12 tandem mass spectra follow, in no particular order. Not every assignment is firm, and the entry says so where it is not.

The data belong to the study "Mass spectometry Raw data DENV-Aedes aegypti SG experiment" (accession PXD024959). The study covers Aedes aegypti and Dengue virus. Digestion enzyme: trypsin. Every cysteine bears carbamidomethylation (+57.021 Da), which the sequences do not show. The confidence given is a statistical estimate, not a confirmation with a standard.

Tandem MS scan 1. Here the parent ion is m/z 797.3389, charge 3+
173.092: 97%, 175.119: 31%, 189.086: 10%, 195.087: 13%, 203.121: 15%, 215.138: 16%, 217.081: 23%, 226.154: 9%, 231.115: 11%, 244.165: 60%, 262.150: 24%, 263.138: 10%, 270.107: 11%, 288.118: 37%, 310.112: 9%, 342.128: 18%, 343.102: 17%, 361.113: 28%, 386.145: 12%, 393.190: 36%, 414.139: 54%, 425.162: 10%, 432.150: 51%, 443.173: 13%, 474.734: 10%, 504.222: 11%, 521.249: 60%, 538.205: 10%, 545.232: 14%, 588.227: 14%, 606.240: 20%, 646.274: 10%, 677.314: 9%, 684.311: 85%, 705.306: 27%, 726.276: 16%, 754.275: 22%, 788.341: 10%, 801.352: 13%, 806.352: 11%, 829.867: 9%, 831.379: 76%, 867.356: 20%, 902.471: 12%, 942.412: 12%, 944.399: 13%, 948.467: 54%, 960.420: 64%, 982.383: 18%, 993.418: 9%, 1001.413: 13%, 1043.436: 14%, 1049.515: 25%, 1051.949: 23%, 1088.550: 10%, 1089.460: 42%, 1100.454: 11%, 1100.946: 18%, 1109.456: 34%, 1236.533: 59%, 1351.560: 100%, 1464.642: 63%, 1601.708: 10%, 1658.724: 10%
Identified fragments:
175.119 y1 +R
262.150 y2 +S
393.190 y3 +M
521.249 y4 +Q
684.311 y5 +Y
831.379 y6 +F
960.420 y7 +E
1089.460 y8 +E
545.232 y8 2+
1236.533 y9 +F
1351.560 y10 +D
1464.642 y11 +L
1601.708 y12 +H
801.352 y12 2+
1658.724 y13 +G
829.867 y13 2+
944.399 y15 2+ +ND
1001.413 y16 2+ +N
1051.949 y17 2+ +T
1109.456 y18 2+ +D
173.092 b2 +TA
288.118 b3 +D
504.222 y4-NH3
942.412 y7-H2O
1043.436 y17-NH3 2+
1100.454 y18-H2O 2+
1100.946 y18-NH3 2+
270.107 b3-H2O
189.086 internal DT-CO
195.087 internal GH
217.081 internal DT
310.112 internal DGH
Call: TADTNNDGHLDFEEFYQMSR (0.99)
Modifications: none
Error: +1.3 ppm
Explained intensity: 62%
Cleavages seen: 17 of 19
Precursor neutral mass: 2388.995 Da
Residues the ladder does not order: T1-A2, N6-D7

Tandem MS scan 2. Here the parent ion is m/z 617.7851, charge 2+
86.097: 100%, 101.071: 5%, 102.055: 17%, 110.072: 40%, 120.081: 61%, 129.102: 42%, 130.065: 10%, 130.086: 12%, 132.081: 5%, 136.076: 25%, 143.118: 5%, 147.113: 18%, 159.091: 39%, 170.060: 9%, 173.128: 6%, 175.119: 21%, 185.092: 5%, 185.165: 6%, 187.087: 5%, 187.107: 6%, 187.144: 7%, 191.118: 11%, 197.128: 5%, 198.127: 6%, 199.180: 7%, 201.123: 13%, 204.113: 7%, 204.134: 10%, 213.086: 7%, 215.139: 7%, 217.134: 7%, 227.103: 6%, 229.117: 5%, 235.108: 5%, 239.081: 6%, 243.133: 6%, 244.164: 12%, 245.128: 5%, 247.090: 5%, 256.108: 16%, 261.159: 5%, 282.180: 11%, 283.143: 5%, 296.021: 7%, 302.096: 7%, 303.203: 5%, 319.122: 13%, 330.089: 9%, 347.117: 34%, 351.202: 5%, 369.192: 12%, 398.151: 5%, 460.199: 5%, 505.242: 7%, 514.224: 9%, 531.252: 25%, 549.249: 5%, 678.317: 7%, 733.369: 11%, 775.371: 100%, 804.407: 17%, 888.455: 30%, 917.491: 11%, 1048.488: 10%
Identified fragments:
175.119 y1 +R
531.252 y5
678.317 y6 +F
775.371 y7 +P
888.455 y8 +L
1048.488 y9 +C
347.117 b2 +WC
460.199 b3 +L
514.224 y5-NH3
319.122 a2
217.134 internal PF-CO
245.128 internal PF
86.097 Imm-L/I
120.081 Imm-F
159.091 Imm-W
Call: WCLPFPGSDR (0.99)
Modifications: only the fixed ones
Error: -3.6 ppm
Explained intensity: 49%
Cleavages seen: 6 of 9
Precursor neutral mass: 1233.556 Da
Residues the ladder does not order: P6-D9

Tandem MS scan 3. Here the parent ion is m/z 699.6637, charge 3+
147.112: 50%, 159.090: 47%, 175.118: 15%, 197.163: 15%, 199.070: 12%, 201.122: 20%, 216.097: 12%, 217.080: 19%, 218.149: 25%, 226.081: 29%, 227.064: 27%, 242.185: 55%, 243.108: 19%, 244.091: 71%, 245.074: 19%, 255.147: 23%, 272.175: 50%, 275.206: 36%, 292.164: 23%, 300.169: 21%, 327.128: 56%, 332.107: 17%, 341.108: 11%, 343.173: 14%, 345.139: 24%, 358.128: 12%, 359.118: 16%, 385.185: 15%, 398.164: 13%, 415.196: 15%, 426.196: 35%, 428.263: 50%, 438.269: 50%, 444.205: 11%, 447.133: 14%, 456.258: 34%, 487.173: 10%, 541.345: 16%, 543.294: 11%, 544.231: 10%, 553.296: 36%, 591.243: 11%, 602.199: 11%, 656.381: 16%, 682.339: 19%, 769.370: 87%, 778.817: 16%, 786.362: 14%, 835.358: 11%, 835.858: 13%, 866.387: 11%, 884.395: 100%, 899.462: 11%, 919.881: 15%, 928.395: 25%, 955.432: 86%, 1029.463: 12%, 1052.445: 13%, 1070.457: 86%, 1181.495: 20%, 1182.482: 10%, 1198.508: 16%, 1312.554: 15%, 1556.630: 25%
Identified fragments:
147.112 y1 +K
275.206 y2 +K
438.269 y3 +Y
553.296 y4 +D
682.339 y5 +E
769.370 y6 +S
385.185 y6 2+
884.395 y7 +D
955.432 y8 +A
1070.457 y9 +D
1198.508 y10 +Q
1312.554 y11 +N
1556.630 y13 +DE
778.817 y13 2+
835.358 y14 2+ +L
928.395 y15 2+ +W
242.185 b2 +IK
428.263 b3 +W
541.345 b4 +L
899.462 b7 +DEN
866.387 y7-H2O
1052.445 y9-H2O
1181.495 y10-NH3
591.243 y10-NH3 2+
919.881 y15-NH3 2+
199.070 internal SE-H2O
216.097 internal EN-CO
217.080 internal SE
226.081 internal EN-H2O
227.064 internal DE-H2O
243.108 internal NQ
244.091 internal EN
245.074 internal DE
272.175 internal WL-CO
292.164 internal YK
300.169 internal WL
332.107 internal DSE
341.108 internal DEN-H2O
359.118 internal DEN
415.196 internal WLD
447.133 internal DSED
487.173 internal DENQ
543.294 internal KWLD
159.090 Imm-W
835.858 y14 2+ M+1
Call: IKWLDENQDADSEDYKK (0.99)
Modifications: none
Error: -0.3 ppm
Explained intensity: 78%
Cleavages seen: 14 of 16
Precursor neutral mass: 2095.969 Da
Residues the ladder does not order: I1-K2, D5-E6

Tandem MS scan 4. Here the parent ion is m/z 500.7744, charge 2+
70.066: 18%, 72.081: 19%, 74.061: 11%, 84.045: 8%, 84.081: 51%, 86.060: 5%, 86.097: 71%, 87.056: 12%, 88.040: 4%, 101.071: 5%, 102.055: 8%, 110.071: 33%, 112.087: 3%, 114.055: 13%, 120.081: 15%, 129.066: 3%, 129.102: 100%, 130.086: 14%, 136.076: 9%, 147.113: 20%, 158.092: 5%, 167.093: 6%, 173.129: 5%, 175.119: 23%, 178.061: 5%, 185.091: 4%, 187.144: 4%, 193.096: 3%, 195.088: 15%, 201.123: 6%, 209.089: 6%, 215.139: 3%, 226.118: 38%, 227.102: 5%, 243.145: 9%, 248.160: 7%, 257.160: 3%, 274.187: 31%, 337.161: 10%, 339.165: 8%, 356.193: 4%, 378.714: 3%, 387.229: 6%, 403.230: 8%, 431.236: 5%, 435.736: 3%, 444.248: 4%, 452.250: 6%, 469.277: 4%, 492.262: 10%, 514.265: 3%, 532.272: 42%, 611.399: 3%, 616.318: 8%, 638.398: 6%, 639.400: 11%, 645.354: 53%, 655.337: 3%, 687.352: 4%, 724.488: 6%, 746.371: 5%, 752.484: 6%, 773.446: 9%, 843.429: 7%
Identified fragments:
175.119 y1 +R
274.187 y2 +V
403.230 y3 +E
532.272 y4 +E
645.354 y5 +I
773.446 y6 +K
387.229 y6 2+
444.248 y7 2+ +N
114.055 b1 +[Acetyl]-A
356.193 b3 +NK
469.277 b4 +I
158.092 y1-NH3
257.160 y2-NH3
514.265 y4-H2O
378.714 y6-NH3 2+
435.736 y7-NH3 2+
339.165 b3-NH3
452.250 b4-NH3
86.060 a1
492.262 precursor-NH3 2+
72.081 Imm-V
84.045 Imm-E-H2O
84.081 Imm-K-NH3
86.097 Imm-L/I
87.056 Imm-N
102.055 Imm-E
112.087 Imm-R-NH3
Call: [Acetyl]-ANKIEEVR (0.99)
Modifications: acetylation on the N-terminus
Error: -0.7 ppm
Explained intensity: 50%
Cleavages seen: 7 of 7
Precursor neutral mass: 999.534 Da
Residues the ladder does not order: none

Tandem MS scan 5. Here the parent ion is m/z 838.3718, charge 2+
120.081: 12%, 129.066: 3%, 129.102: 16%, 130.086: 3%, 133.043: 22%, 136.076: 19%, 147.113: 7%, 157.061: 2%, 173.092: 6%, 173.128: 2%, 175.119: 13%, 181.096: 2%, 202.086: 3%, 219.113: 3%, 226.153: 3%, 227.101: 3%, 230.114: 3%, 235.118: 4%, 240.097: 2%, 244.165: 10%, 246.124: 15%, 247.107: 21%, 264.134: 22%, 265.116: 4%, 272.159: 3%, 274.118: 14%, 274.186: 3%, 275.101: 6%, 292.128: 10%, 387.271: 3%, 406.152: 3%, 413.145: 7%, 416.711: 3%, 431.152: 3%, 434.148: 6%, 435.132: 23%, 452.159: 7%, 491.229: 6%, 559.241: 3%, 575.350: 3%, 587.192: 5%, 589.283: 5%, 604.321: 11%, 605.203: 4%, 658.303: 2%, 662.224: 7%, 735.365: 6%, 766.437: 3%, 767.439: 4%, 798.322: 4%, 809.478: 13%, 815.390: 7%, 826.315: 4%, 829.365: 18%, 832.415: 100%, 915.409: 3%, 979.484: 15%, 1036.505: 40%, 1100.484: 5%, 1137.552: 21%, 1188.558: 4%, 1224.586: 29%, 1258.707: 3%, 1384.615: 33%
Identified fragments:
175.119 y1 +R
274.186 y2 +V
387.271 y3 +L
604.321 y5 +GC
735.365 y6 +M
832.415 y7 +P
416.711 y7 2+
979.484 y8 +F
1036.505 y9 +G
1137.552 y10 +T
1224.586 y11 +S
1384.615 y12 +C
292.128 b2 +QY
452.159 b3 +C
815.390 y7-NH3
274.118 b2-H2O
275.101 b2-NH3
434.148 b3-H2O
435.132 b3-NH3
826.315 b7-H2O
264.134 a2
829.365 precursor-H2O 2+
658.303 internal PMGCLV
120.081 Imm-F
133.043 Imm-C(cam)
136.076 Imm-Y
Call: QYCSTGFPMGCLVR (0.99)
Modifications: only the fixed ones
Error: -1.6 ppm
Explained intensity: 69%
Cleavages seen: 11 of 13
Precursor neutral mass: 1674.729 Da
Residues the ladder does not order: Q1-Y2, G10-C11

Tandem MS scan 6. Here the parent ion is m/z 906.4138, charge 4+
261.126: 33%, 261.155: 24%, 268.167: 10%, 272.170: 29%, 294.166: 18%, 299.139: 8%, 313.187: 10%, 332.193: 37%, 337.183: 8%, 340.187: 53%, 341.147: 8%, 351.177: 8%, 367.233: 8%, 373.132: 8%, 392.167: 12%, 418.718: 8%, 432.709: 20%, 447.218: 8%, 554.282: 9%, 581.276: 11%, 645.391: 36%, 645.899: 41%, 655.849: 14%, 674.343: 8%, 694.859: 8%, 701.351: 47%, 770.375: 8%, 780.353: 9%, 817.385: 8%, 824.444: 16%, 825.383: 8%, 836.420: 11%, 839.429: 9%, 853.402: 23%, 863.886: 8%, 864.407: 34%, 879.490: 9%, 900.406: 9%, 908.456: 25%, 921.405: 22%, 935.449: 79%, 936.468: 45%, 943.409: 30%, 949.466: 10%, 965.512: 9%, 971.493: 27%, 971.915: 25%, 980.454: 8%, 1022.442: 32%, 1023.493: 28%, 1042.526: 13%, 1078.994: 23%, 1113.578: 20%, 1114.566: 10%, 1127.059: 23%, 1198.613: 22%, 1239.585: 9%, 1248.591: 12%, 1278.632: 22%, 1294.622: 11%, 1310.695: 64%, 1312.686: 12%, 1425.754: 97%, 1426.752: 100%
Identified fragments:
261.155 y3 +GGK
332.193 y4 +A
447.218 y5 +D
674.343 y7 +NL
921.405 y9 +CS
943.409 y17 2+
971.915 y18 2+ +G
1022.442 y19 2+ +T
1078.994 y20 2+ +L
1248.591 y23 2+ +PEI
261.126 b2 +M[Oxidation]L
392.167 b3 +M
1239.585 y23-H2O 2+
Call: M[Oxidation]LMEDYKLSPEILTGCADDIDKFCSNLDAGGK (0.65); alternatively MLM[Oxidation]EDYKLSPEILTGCADDIDKFCSNLDAGGK (0.25)
Positional isomers that this scan does not fully resolve.
Precursor neutral mass: 3621.626 Da

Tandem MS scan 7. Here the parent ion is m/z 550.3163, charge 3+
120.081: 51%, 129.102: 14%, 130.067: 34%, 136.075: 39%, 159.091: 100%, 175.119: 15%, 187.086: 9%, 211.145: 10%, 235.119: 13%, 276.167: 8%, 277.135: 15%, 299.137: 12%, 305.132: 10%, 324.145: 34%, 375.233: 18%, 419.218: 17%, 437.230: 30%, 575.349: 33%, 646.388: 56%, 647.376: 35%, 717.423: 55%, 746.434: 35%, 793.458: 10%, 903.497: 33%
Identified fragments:
175.119 y1 +R
276.167 y2 +T
375.233 y3 +V
575.349 y5 +SI
646.388 y6 +A
717.423 y7 +A
903.497 y8 +W
324.145 b2 +HW
437.230 b3 +L
746.434 b6 +PIV
419.218 b3-H2O
211.145 internal LP
159.091 Imm-W
Call: HWLPIVWAASIVTR (0.99)
Modifications: none
Error: +1.3 ppm
Explained intensity: 65%
Cleavages seen: 9 of 13
Precursor neutral mass: 1647.927 Da
Residues the ladder does not order: H1-W2, P4-V6, S10-I11

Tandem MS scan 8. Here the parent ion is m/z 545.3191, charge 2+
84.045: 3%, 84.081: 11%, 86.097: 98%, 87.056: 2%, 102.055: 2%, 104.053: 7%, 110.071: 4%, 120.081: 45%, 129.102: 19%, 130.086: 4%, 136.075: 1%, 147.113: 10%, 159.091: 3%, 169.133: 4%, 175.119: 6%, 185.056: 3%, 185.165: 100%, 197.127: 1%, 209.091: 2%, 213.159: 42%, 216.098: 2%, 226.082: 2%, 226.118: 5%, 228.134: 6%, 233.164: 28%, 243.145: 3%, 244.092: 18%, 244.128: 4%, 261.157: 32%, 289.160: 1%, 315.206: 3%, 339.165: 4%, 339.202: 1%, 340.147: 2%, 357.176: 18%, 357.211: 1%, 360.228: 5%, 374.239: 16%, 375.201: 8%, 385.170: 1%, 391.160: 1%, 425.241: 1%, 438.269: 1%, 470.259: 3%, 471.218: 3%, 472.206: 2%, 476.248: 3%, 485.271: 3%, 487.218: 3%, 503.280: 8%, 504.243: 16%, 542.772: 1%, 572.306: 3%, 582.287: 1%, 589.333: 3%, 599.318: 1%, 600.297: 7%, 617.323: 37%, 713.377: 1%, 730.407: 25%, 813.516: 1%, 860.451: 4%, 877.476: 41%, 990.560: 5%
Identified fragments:
147.113 y1 +K
261.157 y2 +N
374.239 y3 +L
503.280 y4 +E
617.323 y5 +N
730.407 y6 +I
877.476 y7 +F
990.560 y8 +L
213.159 b2 +VL
360.228 b3 +F
129.102 y1-H2O
130.086 y1-NH3
243.145 y2-H2O
244.128 y2-NH3
357.211 y3-NH3
485.271 y4-H2O
599.318 y5-H2O
600.297 y5-NH3
713.377 y6-NH3
860.451 y7-NH3
185.165 a2
216.098 internal NE-CO
226.082 internal NE-H2O
228.134 internal IN
244.092 internal NE
339.165 internal INE-H2O
357.176 internal INE
375.201 internal FIN
470.259 internal INEL
471.218 internal NELN
504.243 internal FINE
84.045 Imm-E-H2O
84.081 Imm-K-NH3
86.097 Imm-L/I
87.056 Imm-N
102.055 Imm-E
120.081 Imm-F
Call: VLFINELNK (0.99)
Modifications: none
Error: +0.6 ppm
Explained intensity: 87%
Cleavages seen: 8 of 8
Precursor neutral mass: 1088.624 Da
Residues the ladder does not order: none

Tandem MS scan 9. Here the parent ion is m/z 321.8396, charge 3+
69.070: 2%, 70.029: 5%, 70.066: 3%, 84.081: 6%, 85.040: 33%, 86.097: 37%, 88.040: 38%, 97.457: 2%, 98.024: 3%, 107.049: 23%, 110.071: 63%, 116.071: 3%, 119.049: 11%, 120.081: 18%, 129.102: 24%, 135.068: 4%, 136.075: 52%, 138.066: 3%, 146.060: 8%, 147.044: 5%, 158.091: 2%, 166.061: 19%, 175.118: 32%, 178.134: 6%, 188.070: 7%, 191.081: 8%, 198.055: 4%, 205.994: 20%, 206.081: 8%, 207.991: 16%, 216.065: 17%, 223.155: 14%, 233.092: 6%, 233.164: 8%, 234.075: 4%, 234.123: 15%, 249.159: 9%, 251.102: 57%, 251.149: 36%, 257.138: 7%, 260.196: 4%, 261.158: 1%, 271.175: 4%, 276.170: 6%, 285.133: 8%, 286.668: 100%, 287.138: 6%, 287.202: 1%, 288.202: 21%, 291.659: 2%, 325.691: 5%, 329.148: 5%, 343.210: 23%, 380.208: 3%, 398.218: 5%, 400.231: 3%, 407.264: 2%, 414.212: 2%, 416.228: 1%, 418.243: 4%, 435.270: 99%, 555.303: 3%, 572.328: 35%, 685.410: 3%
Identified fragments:
175.118 y1 +R
288.202 y2 +I
435.270 y3 +F
572.328 y4 +H
286.668 y4 2+
685.410 y5 +L
343.210 y5 2+
158.091 y1-NH3
271.175 y2-NH3
418.243 y3-NH3
555.303 y4-NH3
416.228 y6-NH3 2+
88.040 a1
251.102 a2
223.155 internal LH-CO
233.164 internal FI-CO
251.149 internal LH
257.138 internal HF-CO
261.158 internal FI
285.133 internal HF
398.218 internal LHF
414.212 internal YLH
86.097 Imm-L/I
110.071 Imm-H
120.081 Imm-F
136.075 Imm-Y
Call: DYLHFIR (0.99)
Modifications: none
Error: -0.4 ppm
Explained intensity: 68%
Cleavages seen: 5 of 6
Precursor neutral mass: 962.497 Da
Residues the ladder does not order: D1-Y2

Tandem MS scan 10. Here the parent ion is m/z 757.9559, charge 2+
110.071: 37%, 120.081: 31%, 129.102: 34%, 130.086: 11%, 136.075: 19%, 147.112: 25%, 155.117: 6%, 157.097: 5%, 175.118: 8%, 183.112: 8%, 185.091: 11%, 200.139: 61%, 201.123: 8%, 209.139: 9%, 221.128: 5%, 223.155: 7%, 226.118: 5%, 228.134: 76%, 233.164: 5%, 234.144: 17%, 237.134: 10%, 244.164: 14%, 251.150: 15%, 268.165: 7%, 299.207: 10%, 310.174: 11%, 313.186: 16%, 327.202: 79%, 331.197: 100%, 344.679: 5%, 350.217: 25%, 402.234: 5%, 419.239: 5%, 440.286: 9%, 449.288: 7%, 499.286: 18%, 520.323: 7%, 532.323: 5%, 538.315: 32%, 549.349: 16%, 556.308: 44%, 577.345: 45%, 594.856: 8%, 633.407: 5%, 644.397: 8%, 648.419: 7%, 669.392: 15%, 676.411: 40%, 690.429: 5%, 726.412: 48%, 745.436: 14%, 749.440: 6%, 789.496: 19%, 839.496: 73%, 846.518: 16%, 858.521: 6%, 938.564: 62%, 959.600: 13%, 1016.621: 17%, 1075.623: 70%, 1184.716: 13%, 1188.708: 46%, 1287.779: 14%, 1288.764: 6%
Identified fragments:
147.112 y1 +K
234.144 y2 +S
331.197 y3 +P
402.234 y4 +A
499.286 y5 +P
556.308 y6 +G
669.392 y7 +L
726.412 y8 +G
839.496 y9 +L
938.564 y10 +V
1075.623 y11 +H
538.315 y11 2+
1188.708 y12 +L
594.856 y12 2+
1287.779 y13 +V
644.397 y13 2+
228.134 b2 +NL
327.202 b3 +V
440.286 b4 +L
577.345 b5 +H
676.411 b6 +V
789.496 b7 +L
846.518 b8 +G
959.600 b9 +L
1016.621 b10 +G
1184.716 b12 +PA
129.102 y1-H2O
130.086 y1-NH3
313.186 y3-H2O
310.174 b3-NH3
200.139 a2
299.207 a3
549.349 a5
648.419 a6
749.440 precursor-NH3 2+
157.097 internal PS-CO
185.091 internal PS
209.139 internal HV-CO
223.155 internal LH-CO
226.118 internal GPA
237.134 internal HV
251.150 internal LH
268.165 internal LGP
350.217 internal VLH
449.288 internal VLHV
110.071 Imm-H
Call: NLVLHVLGLGPAPSK (0.99)
Modifications: none
Error: -0.5 ppm
Explained intensity: 88%
Cleavages seen: 13 of 14
Precursor neutral mass: 1513.897 Da
Residues the ladder does not order: N1-L2

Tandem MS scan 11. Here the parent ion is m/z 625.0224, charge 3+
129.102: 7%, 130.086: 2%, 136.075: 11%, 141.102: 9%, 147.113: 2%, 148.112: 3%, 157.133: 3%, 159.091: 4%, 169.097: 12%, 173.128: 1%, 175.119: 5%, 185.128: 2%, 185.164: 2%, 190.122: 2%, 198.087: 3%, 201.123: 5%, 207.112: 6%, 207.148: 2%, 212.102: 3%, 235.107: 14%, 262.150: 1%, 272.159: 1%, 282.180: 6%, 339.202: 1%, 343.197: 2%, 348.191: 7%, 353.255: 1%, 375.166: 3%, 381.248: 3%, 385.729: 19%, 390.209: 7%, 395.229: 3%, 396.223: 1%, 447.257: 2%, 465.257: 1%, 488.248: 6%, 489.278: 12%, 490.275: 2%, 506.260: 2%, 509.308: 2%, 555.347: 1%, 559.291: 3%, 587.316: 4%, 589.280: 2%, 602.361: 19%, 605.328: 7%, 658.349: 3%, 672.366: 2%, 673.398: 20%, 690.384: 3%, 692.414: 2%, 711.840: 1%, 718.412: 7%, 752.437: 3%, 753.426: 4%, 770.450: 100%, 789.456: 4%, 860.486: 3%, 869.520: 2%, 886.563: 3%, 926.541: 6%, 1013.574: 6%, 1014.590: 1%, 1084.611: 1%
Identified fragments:
175.119 y1 +R
262.150 y2 +S
390.209 y3 +Q
489.278 y4 +V
602.361 y5 +L
673.398 y6 +A
770.450 y7 +P
385.729 y7 2+
869.520 y8 +V
926.541 y9 +G
1013.574 y10 +S
1084.611 y11 +A
235.107 b2 +YA
348.191 b3 +L
447.257 b4 +V
605.328 b6 +SA
718.412 b7 +I
789.456 b8 +A
860.486 b9 +A
752.437 y7-H2O
753.426 y7-NH3
587.316 b6-H2O
207.112 a2
141.102 internal PA-CO
157.133 internal AL-CO
169.097 internal PA
185.128 internal AL
272.159 internal SAI
282.180 internal PAL
343.197 internal SAIA
381.248 internal VPAL
509.308 internal PALVQ
136.075 Imm-Y
Call: YALVSAIAASGVPALVQSR (0.99)
Modifications: none
Error: -0.8 ppm
Explained intensity: 80%
Cleavages seen: 16 of 18
Precursor neutral mass: 1872.045 Da
Residues the ladder does not order: Y1-A2, S5-A6

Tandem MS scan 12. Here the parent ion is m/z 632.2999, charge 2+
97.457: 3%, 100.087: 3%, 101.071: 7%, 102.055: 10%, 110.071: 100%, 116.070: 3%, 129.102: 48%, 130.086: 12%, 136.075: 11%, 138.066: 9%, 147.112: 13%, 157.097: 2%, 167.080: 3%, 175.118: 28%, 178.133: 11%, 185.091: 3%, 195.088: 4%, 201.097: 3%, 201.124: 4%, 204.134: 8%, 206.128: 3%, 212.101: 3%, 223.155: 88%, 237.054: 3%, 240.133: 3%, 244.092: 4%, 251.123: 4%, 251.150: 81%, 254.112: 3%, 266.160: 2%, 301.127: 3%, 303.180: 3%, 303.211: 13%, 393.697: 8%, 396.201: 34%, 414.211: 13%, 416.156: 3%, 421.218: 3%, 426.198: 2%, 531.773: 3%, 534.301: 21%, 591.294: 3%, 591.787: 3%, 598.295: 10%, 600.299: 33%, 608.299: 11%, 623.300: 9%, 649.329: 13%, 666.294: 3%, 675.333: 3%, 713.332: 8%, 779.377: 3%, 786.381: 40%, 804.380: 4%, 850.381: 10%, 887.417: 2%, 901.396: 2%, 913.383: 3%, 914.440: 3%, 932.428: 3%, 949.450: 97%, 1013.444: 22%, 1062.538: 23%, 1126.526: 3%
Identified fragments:
175.118 y1 +R
598.295 y4 +LYM[Oxidation]
850.381 y6 +HD
1013.444 y7 +Y
1126.526 y8 +L
251.150 b2 +HL
414.211 b3 +Y
666.294 b5 +HD
779.377 b6 +L
421.218 y3-CH4SO
534.301 y4-CH4SO
649.329 y5-CH4SO
786.381 y6-CH4SO
949.450 y7-CH4SO
396.201 b3-H2O
223.155 a2
600.299 precursor-CH4SO 2+
301.127 internal YH
416.156 internal YHD
110.071 Imm-H
136.075 Imm-Y
Call: HLYHDLYM[Oxidation]R (0.99)
Modifications: oxidation on M8
Error: -1.1 ppm
Explained intensity: 69%
Cleavages seen: 6 of 8
Precursor neutral mass: 1262.585 Da
Residues the ladder does not order: H4-D5, Y7-M8